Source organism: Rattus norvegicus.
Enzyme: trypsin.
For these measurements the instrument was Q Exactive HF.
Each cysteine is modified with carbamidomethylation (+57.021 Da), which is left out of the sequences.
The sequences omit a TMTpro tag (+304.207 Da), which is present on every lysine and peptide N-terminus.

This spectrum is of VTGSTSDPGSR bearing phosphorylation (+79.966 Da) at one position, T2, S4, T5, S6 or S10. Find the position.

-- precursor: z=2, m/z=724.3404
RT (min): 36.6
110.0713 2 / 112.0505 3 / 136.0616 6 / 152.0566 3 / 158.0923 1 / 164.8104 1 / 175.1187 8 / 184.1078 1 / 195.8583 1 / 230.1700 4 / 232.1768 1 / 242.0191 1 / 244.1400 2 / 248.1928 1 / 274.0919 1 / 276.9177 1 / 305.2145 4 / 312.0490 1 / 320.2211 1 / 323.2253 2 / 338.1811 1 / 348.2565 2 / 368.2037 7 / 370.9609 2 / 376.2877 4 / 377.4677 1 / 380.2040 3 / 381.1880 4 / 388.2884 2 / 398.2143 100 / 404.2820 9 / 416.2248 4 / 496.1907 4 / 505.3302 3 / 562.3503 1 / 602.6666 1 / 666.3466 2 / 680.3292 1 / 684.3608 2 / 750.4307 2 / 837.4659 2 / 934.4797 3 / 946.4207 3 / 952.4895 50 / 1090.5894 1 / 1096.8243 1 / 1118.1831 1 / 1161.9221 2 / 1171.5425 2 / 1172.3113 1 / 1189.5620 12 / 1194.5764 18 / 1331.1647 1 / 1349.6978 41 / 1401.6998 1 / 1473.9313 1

The site is S10, and the peptide is written VTGSTSDPGS[+79.9663]R. Looking at y4 at 496.1907, b6 at 837.4659 and b7 at 952.4895, the match is with S10, not with S6. Fits S10, not T5: y4 at 496.1907, b6 at 837.4659 and b7 at 952.4895. The ion evidence from y4 at 496.1907, b6 at 837.4659 and b7 at 952.4895 matches a modified S10 and not a modification on S4.

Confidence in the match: firm, 99%
Ion assignments:
ion	m/z
y4-H3PO4	398.2143
b7	952.4895
b1	404.2820
y1	175.1187
intact tag	305.2145
y4	496.1907
a1	376.2877
b7-H2O	934.4797
y10-H3PO4	946.4207
b2	505.3302
y2-H3PO4	244.1400
b6	837.4659
b5	750.4307
b3	562.3503
y1-NH3	158.0923